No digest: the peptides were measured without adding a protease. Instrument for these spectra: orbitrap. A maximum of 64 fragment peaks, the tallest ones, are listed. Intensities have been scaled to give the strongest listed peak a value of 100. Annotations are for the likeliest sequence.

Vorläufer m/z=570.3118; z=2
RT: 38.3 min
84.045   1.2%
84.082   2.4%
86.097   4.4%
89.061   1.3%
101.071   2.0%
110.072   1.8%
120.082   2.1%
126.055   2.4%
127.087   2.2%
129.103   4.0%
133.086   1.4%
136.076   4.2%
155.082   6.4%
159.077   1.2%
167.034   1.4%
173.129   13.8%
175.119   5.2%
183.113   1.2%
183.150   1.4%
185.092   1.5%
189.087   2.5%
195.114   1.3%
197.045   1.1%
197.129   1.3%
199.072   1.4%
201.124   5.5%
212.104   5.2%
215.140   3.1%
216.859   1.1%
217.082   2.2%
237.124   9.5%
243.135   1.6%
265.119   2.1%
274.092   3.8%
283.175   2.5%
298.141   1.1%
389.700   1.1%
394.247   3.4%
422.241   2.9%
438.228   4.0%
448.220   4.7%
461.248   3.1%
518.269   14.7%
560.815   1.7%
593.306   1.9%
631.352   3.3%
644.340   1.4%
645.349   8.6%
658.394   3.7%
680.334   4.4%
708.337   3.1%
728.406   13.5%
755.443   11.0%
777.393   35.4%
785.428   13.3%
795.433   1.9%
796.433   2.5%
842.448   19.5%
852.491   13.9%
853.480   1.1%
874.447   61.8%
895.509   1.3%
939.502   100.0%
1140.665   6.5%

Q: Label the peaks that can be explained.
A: y1 +R 175.119 | y4 +GQT 461.248 | y5 +G 518.269 | y6 +I 631.352 | y7 +P 728.406 | y8 +G 785.428 | y9 +G 842.448 | y10 +P 939.502 | b2 +TV 201.124 | b2-H2O 183.113 | a2 173.129 | internal PG-CO 127.087 | internal PG 155.082 | internal VP 197.129 | internal PGG 212.104 | internal PGGPI 422.241 | imm. Q-NH3 84.045 | imm. L/I 86.097 | imm. Q 101.071

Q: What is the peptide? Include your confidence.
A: TVPGGPIGGQTR (confidence 0.99)

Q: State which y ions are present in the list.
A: y1, y4, y5, y6, y7, y8, y9 and y10.